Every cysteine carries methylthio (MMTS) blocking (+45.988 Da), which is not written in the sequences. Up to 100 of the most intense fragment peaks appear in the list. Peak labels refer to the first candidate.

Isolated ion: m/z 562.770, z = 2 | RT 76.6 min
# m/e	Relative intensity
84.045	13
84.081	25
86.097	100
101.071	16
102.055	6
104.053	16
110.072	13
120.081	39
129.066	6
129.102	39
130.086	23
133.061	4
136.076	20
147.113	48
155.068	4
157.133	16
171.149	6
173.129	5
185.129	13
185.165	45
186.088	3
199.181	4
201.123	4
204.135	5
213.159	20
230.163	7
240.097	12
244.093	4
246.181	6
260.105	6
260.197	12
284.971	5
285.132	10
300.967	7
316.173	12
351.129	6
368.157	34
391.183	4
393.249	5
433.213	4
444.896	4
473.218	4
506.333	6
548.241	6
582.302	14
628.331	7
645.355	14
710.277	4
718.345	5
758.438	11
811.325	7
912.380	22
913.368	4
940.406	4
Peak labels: 147.113 = y1 +K, 391.183 = y3 +DE, 710.277 = y6 +GCI, 811.325 = y7 +T, 912.380 = y8 +T, 213.159 = b2 +LV, 129.102 = y1-H2O, 130.086 = y1-NH3, 185.165 = a2, 84.045 = imm E-H2O, 84.081 = imm K-NH3, 86.097 = imm L/I, 102.055 = imm E
Best hit: LVTTGCIDEK [99%]
PTMs: only the fixed ones
Share of listed intensity explained: 48%
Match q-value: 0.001
Order taken from the database: L1-V2, G5-I7, D8-E9

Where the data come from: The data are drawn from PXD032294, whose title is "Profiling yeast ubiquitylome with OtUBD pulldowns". Sampled organism(s): Saccharomyces cerevisiae. Experimental condition: material: whole cell lysate, affinity pulldown eluate; medium: YPD; time: mid-exponential phase. The protease used was trypsin. Source instrument: Q Exactive.